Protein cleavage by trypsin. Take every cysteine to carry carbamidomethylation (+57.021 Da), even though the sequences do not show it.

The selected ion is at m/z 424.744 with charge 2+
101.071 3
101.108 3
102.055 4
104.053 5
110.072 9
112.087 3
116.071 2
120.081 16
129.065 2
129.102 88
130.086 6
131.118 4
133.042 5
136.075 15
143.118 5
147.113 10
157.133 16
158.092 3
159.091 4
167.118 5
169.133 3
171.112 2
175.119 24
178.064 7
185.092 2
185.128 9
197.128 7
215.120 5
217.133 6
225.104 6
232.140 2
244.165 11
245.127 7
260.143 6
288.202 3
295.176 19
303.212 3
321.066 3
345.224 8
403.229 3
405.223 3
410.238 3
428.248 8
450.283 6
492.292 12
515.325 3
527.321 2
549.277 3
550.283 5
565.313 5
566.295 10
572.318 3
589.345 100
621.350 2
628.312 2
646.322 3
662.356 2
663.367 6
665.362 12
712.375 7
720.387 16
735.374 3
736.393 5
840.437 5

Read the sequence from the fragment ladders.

Given a precursor m/z of 424.744 and a charge of 2+, the neutral mass equals 847.473 Da.

With water plus a proton (19.018) as the starting point, the y ladder from the C-terminus reads:
y1 175.119: +156.101 = R
y2 232.140: +57.021 = G
y3 345.224: +113.084 = L/I
y4 492.292: +147.068 = F
y5 589.345: +97.053 = P
y6 720.387: +131.042 = M
Delta mass, final y ion to intact peptide (MH+): 128.09 = K

The peptide comes out as KMPFIGR, calculated mass 847.474 Da. Telling L from I takes more than these masses.

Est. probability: 99%
What each peak is: 101.108 is a1, 104.053 is imm. M, 112.087 is imm. R-NH3, 120.081 is imm. F, 158.092 is y1-NH3, 175.119 is y1, 232.140 is y2, 260.143 is b2, 295.176 is y5²⁺, 345.224 is y3, 492.292 is y4, 572.318 is y5-NH3, 589.345 is y5, 720.387 is y6
Likely co-fragmented peptide: ICCQFDFKR (3+, m/z 425.20): 303.212 is y2, 450.283 is y3, 565.313 is y4, 712.375 is y5, 840.437 is y6